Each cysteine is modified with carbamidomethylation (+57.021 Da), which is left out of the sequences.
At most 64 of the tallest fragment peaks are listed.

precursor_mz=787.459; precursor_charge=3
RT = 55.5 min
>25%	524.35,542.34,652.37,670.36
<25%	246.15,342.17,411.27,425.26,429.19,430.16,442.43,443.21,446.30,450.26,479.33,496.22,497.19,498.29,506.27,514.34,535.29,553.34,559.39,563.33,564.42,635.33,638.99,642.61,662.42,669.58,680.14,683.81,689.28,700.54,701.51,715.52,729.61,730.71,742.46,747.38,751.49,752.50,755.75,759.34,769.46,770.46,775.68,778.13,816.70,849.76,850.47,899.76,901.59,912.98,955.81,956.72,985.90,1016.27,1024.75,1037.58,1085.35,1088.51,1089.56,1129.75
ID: AAGIHLVLATQRPSTDVVTGLIK (confidence 90%)
Theoretical neutral mass: 2359.3587 Da; Intensity explained: 18%; Bond coverage: 7 of 22; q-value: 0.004; Observed mass: 2359.355 Da; Order not shown by the fragments: A1-I4, A9-R12, P13-D16, V17-K23
Labelled peaks: 729.61 (y7); 1129.75 (y11); 850.47 (y16++); 899.76 (y17++); 1024.75 (y19++); 450.26 (b5); 563.33 (b6); 662.42 (b7); 775.68 (b8); 411.27 (b12+++); 816.70 (b16++); 514.34 (y5-NH3); 564.42 (b6 13C)

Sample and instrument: Taxonomy: Cutibacterium granulosum DSM 20700. Digested with trypsin. Mass spectrometer Orbitrap Fusion Lumos, fragmentation CID. MS2 resolution: low (0.5 m/z tolerance).